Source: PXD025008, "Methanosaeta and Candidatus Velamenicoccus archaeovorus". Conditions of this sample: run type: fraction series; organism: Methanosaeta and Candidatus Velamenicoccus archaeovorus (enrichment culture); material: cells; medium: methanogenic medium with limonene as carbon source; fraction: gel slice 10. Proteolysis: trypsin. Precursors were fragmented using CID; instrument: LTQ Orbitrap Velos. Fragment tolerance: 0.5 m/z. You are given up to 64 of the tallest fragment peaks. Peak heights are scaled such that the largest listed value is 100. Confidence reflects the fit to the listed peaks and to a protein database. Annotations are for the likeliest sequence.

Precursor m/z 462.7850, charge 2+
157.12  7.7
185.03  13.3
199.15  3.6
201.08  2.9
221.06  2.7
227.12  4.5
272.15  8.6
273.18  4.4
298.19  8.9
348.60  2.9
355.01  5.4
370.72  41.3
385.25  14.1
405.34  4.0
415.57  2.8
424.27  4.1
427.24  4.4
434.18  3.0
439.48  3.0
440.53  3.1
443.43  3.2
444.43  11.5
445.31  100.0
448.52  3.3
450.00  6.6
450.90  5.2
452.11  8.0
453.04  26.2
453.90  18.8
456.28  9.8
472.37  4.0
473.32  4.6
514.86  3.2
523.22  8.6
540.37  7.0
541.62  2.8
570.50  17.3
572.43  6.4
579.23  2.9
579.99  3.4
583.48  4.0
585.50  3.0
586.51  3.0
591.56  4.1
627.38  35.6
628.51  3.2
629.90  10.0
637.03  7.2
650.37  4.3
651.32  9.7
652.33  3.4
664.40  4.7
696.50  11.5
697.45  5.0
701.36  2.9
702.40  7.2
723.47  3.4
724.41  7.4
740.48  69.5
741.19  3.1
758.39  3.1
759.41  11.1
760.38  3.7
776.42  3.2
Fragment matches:
* 385.25 = y_3
* 456.28 = y_4
* 570.50 = y_5
* 627.38 = y_6
* 740.48 = y_7
* 370.72 = y_7^2+
* 185.03 = b_2
* 298.19 = b_3
* 540.37 = b_6
* 523.22 = b_6-17
* 628.51 = y_6 M+1
Proposed peptides:
1) AILGNAPIR, 0.99
Chemical formula: C41H73N13O11
Calculated monoisotopic mass: 923.5553 Da
Backbone bonds with an ion: 5 of 8
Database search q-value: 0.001
Measured neutral mass: 923.555 Da